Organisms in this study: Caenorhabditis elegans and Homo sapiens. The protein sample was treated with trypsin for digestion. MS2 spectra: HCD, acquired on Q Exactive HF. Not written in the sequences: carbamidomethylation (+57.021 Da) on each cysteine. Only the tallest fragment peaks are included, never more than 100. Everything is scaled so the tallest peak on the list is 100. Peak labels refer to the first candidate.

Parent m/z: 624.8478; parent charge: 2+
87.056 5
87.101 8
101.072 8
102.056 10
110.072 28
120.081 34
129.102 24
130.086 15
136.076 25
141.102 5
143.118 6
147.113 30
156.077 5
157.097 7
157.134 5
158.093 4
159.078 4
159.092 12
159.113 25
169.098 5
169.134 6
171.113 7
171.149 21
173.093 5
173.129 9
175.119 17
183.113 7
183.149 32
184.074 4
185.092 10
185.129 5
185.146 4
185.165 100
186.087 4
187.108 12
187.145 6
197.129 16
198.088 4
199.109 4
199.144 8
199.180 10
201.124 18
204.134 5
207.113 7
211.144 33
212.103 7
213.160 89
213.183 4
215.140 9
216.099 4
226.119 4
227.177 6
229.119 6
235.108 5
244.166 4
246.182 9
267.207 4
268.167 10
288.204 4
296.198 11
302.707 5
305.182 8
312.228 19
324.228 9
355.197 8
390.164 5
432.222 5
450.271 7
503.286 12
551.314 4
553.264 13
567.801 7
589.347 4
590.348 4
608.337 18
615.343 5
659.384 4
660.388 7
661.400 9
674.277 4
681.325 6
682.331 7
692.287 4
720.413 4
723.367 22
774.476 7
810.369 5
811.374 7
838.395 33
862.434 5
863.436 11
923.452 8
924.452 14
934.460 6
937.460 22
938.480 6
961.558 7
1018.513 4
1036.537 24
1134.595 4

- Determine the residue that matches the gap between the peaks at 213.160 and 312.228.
  Gap 99.068: valine (V), residue mass 99.068.

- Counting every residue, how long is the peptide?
  It contains 12 residues.

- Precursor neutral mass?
  Taking the proton mass 1.00728 off the m/z and then multiplying by 2 gives 1247.681 Da.

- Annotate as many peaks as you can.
  147.113 (y1); 246.182 (y2); 450.271 (y4); 551.314 (y5); 608.337 (y6); 723.367 (y7); 838.395 (y8); 937.460 (y9); 1036.537 (y10); 213.160 (b2); 312.228 (b3); 129.102 (y1-H2O); 130.086 (y1-NH3); 1018.513 (y10-H2O); 185.165 (a2); 198.088 (int(GTG-H2O)); 216.099 (int(GTG)); 120.081 (Imm-F)

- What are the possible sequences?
  VIVVDN(deam)GTGFVK
Probability: 0.99

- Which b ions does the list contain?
  b2 and b3.

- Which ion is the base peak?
  Assignment for m/z 185.165: a2, i.e. the first 2 residues (VI), charge 1+, minus CO.

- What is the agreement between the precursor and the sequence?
  theoretical_mz=624.8454; error=+3.9 ppm.